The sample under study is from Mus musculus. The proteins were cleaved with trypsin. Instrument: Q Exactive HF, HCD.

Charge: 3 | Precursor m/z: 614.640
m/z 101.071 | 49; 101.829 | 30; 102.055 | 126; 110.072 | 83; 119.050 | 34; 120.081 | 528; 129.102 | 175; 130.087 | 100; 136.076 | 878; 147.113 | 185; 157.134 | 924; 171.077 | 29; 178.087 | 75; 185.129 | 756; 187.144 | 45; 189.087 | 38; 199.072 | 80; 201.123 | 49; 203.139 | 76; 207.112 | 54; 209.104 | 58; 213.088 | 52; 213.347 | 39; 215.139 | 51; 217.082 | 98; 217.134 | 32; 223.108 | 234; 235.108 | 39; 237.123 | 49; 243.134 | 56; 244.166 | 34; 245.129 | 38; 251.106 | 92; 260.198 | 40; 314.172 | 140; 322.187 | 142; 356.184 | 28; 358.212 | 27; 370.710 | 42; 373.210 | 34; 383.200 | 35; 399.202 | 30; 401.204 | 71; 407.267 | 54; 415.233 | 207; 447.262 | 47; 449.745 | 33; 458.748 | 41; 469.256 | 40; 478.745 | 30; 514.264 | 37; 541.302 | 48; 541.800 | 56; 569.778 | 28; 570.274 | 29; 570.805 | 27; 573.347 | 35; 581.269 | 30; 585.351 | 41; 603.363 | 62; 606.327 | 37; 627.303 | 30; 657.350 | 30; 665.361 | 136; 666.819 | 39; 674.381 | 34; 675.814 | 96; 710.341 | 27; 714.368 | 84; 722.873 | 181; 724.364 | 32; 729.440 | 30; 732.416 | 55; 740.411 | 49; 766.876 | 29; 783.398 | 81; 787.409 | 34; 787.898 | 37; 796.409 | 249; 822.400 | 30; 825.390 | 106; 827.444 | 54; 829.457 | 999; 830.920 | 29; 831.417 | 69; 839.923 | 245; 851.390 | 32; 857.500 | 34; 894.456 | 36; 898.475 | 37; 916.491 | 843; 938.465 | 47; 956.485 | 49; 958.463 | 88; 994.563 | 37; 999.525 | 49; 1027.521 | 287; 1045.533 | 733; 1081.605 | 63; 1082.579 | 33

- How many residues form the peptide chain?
  Residue count: 15.

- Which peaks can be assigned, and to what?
  147.113,y1 +K
260.198,y2 +L
187.144,y3^2 +L
573.347,y5 +PC
729.440,y6 +R
857.500,y7 +Q
994.563,y8 +H
1081.605,y9 +S
541.302,y9^2
665.361,y11^2 +TF
722.873,y12^2 +D
796.409,y13^2 +F
839.923,y14^2 +S
251.106,b2 +YS
129.102,y1-18
130.087,y1-17
606.327,y10-17^2
787.409,y13-18^2
787.898,y13-17^2
830.920,y14-18^2
831.417,y14-17^2
223.108,a2
101.071,imm. Q
110.072,imm. H
120.081,imm. F
136.076,imm. Y
541.800,y9^2 13C

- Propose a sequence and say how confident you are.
  YSFDTFSHQRPCLLK
Confidence: confident, 99%